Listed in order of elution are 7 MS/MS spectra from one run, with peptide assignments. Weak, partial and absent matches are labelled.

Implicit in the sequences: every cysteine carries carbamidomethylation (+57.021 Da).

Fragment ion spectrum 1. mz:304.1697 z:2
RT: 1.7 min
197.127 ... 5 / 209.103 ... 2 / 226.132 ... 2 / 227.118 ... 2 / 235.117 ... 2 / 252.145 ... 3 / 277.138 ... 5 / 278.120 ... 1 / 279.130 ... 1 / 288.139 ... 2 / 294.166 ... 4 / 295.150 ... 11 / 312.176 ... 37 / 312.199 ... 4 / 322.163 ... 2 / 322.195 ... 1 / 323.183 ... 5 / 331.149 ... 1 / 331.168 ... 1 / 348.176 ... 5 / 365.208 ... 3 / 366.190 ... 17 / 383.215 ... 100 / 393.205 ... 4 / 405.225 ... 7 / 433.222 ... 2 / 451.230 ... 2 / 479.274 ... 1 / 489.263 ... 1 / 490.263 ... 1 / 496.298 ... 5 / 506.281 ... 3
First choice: unknown

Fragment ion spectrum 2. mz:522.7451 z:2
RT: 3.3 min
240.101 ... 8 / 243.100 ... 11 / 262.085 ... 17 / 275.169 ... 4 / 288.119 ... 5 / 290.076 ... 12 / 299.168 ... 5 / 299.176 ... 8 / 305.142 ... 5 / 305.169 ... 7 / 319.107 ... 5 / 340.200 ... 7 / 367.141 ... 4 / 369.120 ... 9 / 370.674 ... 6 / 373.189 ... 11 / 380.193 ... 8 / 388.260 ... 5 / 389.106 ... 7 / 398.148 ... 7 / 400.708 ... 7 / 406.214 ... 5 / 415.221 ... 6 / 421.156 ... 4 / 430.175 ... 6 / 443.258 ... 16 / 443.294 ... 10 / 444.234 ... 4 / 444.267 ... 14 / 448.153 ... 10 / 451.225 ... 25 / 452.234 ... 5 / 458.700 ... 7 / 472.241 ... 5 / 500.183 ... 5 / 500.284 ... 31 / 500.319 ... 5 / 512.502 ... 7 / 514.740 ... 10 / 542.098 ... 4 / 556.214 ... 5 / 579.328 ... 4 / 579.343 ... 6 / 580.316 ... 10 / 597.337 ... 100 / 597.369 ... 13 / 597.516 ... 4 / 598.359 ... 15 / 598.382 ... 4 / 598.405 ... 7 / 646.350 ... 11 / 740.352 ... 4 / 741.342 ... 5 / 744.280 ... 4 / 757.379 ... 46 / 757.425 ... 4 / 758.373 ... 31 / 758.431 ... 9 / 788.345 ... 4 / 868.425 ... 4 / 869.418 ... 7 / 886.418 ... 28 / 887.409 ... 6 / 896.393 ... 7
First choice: unknown

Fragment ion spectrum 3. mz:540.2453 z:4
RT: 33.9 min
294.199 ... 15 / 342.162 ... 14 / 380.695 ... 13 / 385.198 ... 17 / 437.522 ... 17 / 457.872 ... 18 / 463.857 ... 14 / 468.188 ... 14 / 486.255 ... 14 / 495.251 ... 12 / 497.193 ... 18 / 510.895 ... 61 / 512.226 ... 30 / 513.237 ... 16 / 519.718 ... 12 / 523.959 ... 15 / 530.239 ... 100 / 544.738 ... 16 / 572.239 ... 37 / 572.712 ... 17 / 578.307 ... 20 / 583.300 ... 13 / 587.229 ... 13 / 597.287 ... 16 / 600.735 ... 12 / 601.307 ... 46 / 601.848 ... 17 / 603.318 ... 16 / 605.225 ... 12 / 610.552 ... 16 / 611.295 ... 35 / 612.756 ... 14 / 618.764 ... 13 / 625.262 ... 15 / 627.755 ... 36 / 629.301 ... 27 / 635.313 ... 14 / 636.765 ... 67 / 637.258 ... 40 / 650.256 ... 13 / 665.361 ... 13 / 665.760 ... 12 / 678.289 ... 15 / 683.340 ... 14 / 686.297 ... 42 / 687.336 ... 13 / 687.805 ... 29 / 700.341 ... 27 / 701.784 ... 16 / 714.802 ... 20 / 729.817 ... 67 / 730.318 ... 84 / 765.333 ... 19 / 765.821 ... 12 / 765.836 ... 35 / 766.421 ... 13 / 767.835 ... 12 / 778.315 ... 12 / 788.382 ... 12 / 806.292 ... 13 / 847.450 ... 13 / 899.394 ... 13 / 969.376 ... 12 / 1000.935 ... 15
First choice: no reliable match

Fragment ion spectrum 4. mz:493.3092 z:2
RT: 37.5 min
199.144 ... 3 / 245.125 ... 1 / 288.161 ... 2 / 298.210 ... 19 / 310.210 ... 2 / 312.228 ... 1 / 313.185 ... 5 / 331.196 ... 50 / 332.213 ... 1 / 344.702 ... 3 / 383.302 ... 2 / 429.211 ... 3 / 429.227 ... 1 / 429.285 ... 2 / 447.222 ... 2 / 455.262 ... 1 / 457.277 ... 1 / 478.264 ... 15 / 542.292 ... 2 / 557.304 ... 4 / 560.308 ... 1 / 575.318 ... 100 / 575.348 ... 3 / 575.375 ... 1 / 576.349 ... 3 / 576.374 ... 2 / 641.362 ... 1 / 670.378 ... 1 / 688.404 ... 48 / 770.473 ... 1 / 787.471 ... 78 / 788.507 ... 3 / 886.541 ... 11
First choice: VVVLGSAGVGK
Match probability: 0.90
Assigned peaks:
mz,ion
199.144,b2
288.161,y7++
298.210,b3
312.228,VVL internal
344.702,y8++
557.304,y7-H2O
575.318,y7
670.378,y8-H2O
688.404,y8
787.471,y9
886.541,y10

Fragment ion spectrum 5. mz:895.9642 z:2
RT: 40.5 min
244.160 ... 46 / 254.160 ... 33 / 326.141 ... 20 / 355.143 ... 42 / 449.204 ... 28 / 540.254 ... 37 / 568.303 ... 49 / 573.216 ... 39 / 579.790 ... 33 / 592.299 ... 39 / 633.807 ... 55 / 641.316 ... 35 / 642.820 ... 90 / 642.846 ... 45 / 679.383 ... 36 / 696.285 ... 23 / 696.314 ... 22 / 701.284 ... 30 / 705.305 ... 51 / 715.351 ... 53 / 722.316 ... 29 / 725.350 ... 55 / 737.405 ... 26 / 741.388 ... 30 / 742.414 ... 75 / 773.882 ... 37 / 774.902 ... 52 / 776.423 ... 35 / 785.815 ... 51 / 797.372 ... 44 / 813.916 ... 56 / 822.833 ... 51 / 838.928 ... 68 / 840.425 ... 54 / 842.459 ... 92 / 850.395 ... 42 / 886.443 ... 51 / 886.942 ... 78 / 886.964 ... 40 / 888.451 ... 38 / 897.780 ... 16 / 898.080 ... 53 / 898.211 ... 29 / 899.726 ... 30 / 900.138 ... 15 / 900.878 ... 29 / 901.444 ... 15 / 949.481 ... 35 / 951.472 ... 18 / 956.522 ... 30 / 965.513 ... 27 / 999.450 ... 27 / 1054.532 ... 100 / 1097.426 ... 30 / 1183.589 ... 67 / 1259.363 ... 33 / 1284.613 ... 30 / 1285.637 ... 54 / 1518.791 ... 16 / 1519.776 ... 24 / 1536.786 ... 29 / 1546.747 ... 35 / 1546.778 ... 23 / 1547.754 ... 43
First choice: none found

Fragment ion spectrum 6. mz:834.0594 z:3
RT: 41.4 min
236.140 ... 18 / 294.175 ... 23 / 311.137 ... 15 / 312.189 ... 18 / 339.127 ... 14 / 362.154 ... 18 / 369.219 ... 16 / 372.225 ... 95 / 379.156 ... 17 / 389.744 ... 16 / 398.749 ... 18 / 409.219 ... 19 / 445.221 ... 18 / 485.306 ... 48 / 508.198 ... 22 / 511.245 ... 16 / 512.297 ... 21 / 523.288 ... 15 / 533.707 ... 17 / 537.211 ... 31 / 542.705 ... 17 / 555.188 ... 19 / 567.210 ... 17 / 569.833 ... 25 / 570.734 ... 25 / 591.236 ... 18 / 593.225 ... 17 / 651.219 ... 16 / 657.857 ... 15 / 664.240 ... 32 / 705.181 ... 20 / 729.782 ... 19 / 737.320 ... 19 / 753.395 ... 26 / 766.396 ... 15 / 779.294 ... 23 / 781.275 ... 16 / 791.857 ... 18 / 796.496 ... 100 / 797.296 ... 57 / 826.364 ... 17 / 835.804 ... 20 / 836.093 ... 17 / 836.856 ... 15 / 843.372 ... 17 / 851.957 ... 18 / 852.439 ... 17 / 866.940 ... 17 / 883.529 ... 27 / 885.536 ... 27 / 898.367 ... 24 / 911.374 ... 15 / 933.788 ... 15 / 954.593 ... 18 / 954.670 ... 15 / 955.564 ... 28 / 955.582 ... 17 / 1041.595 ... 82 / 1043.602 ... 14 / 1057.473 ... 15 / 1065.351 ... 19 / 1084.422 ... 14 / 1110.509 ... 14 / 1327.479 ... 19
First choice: VYCNMETGETCISANPSSVPRK
Match probability: 0.15
Not ruled out: AWNDRDNRCDICATHLNQLK, 0.10; other, 0.75
Assigned peaks under the best match:
mz,ion
537.211,b4
651.219,b5-NH3
779.294,b6-H2O
797.296,b6
852.439,y16++
1084.422,b9
1110.509,y20-H2O++
1327.479,b11-H2O

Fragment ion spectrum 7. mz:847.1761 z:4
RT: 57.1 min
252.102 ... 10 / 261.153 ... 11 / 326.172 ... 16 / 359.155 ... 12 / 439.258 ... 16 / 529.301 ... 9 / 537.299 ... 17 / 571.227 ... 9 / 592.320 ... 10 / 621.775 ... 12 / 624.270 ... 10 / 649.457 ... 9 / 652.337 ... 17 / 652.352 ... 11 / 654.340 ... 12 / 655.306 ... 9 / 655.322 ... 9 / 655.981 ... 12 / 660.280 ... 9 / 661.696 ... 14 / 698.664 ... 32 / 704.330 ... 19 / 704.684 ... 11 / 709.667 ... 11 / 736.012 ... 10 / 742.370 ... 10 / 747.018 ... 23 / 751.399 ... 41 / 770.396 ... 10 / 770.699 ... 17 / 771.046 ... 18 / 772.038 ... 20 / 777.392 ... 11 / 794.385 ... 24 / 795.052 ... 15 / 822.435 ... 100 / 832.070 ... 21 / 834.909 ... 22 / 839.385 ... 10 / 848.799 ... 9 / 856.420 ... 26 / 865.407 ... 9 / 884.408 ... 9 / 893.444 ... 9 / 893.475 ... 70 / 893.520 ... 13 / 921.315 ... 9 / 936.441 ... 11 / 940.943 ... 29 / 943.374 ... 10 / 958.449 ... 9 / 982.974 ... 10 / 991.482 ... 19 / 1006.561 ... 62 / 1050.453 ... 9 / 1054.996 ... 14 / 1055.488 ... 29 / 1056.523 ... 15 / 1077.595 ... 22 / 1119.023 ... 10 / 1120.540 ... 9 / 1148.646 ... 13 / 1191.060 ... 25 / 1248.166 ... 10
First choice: no confident match

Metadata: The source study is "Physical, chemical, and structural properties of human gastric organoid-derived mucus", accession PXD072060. Organisms in this study: Homo sapiens and Sus scrofa domesticus. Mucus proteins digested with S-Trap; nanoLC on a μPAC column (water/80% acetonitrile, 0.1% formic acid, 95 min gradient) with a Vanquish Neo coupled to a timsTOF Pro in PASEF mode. The sample: material: bioengineered gastric mucus (organoid air-liquid interface monolayer); strain: gastric organoid. Digestion of the proteins employed trypsin. The data come from Bruker Daltonics timsTOF series.